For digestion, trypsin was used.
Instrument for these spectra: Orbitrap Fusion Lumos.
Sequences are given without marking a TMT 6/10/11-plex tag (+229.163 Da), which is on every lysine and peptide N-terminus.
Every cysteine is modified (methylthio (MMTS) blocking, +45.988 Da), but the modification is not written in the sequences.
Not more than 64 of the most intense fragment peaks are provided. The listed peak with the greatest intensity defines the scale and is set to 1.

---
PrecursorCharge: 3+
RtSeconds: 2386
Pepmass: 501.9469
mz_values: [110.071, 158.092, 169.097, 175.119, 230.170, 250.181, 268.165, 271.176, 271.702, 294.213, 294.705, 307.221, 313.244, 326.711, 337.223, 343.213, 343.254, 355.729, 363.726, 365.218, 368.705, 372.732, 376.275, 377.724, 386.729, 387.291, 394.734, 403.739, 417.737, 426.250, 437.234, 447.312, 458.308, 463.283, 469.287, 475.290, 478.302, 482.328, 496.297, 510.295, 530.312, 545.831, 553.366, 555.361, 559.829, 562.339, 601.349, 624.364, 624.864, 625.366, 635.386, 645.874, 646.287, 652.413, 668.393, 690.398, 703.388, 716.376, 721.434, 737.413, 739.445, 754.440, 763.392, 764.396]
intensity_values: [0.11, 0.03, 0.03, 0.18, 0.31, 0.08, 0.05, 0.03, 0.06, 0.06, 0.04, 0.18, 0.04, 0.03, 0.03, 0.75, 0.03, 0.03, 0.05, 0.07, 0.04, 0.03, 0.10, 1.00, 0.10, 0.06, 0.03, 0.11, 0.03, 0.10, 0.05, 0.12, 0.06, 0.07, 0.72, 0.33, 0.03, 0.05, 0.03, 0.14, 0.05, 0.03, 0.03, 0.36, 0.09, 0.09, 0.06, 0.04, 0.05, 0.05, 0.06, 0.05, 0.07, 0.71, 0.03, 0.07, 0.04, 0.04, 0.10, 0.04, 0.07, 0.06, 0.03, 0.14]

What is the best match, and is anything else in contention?
LRADS[Phospho]PPAVIR (99%)

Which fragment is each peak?
158.092 is y1-NH3 | 169.097 is internal PA | 175.119 is y1 | 230.170 is cleaved tag | 250.181 is b2²⁺ | 268.165 is internal PAV | 271.176 is y2-NH3 | 326.711 is y6²⁺ | 343.213 is b4²⁺ | 343.254 is b1 | 365.218 is internal PPAV | 377.724 is b5-H3PO4²⁺ | 426.250 is b6-H3PO4²⁺ | 458.308 is y4 | 469.287 is parent-H3PO4³⁺ | 478.302 is internal PPAVI | 482.328 is b2-NH3 | 510.295 is b8-H3PO4²⁺ | 553.366 is b3-NH3 | 555.361 is y5 | 559.829 is b9-H3PO4²⁺ | 635.386 is y6-NH3 | 652.413 is y6 | 668.393 is b4-NH3 | 721.434 is y7-H3PO4 | 754.440 is b5-H3PO4

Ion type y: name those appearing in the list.
y1, y4, y5 and y6.